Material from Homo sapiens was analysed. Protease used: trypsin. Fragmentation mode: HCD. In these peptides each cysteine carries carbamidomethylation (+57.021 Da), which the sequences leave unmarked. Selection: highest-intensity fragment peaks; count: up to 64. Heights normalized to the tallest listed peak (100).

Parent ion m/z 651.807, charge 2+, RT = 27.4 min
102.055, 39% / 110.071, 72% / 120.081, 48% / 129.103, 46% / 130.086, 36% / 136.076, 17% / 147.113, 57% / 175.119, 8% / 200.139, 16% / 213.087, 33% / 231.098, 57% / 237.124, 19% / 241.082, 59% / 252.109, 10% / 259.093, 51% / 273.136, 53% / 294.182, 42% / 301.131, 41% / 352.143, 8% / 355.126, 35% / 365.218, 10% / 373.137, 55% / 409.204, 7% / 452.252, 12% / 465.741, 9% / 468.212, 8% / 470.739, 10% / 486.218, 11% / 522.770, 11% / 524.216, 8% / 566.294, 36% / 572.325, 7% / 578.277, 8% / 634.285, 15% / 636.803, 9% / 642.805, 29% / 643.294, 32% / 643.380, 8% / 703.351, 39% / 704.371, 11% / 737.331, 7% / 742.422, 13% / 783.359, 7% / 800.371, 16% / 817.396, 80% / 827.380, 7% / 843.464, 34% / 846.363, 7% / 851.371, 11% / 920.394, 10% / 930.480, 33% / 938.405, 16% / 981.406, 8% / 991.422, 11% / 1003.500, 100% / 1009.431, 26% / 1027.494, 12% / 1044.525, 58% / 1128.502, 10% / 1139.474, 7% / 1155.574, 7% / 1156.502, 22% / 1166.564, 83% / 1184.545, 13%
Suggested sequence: [+42.0106]-SENINHNSAFK [very high]
Mods: acetylation on the N-terminus | Chemical formula: C55H83N17O20 | Theoretical neutral mass: 1301.6000 Da | Intensity explained: 68% | Source protein: Complement component C6 (C6, P13671) | Taxon: Homo sapiens | Neutral mass: 1301.599 Da | Residues the ladder does not order: S1-E2
Labelled peaks: 102.06 [a1]; 110.07 [imm. H]; 120.08 [imm. F]; 129.10 [y1-H2O]; 130.09 [y1-NH3]; 147.11 [y1]; 231.10 [a2]; 241.08 [b2-H2O]; 252.11 [int NH]; 259.09 [b2]; 294.18 [y2]; 355.13 [b3-H2O]; 365.22 [y3]; 373.14 [b3]; 409.20 [y7++]; 452.25 [y4]; 465.74 [y8++]; 468.21 [b4-H2O]; 486.22 [b4]; 522.77 [y9++]; 566.29 [y5]; 578.28 [y10-H2O++]; 642.81 [parent-H2O++]; 643.29 [parent-NH3++]; 703.35 [y6]; 737.33 [b6]; 800.37 [y7-NH3]; 817.40 [y7]; 851.37 [b7]; 920.39 [b8-H2O]; 930.48 [y8]; 938.41 [b8]; 991.42 [b9-H2O]; 1009.43 [b9]; 1027.49 [y9-NH3]; 1044.53 [y9]; 1128.50 [a10]; 1139.47 [b10-NH3]; 1156.50 [b10]